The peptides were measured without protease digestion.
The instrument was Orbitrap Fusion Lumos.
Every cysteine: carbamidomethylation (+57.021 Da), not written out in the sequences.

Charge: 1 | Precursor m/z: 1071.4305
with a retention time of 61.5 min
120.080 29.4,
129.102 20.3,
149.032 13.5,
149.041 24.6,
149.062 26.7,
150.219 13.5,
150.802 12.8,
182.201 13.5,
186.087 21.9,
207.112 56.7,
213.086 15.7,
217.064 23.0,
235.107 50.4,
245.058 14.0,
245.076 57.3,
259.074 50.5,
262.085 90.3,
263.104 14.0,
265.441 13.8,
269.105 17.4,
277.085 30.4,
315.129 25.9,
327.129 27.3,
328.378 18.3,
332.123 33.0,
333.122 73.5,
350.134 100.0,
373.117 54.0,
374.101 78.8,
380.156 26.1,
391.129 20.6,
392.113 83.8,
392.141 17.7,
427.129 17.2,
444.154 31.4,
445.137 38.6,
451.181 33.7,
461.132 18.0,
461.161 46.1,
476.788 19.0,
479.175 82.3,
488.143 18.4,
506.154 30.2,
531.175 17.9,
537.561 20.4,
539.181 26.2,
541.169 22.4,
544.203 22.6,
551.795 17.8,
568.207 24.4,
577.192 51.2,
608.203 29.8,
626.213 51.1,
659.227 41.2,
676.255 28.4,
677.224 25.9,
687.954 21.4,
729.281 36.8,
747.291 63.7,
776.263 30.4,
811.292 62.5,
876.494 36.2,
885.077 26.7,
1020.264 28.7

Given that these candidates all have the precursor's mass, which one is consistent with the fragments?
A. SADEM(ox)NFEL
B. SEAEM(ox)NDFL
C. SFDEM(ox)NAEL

The peptide is SFDEM(ox)NAEL (C). Matched b and y ions per candidate: 1 for A, 0 for B and 5 for C.

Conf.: high, 99%
Fragment ions: b3 = 350.134 | int(DEM(ox)) = 392.113 | b4 = 479.175 | int(DEM(ox)-18) = 374.101 | int(M(ox)NA) = 333.122 | b7-64 = 747.291 | b7 = 811.292 | a2 = 207.112 | int(EM(ox)N-18) = 373.117 | b5 = 626.213 | b2 = 235.107 | b4-18 = 461.161 | a4 = 451.181 | int(DEM(ox)N) = 506.154 | b5-18 = 608.203 | immonium F = 120.080 | b6-64 = 676.255 | int(FDEM(ox)) = 539.181 | int(NAE) = 315.129 | int(EM(ox)N) = 391.129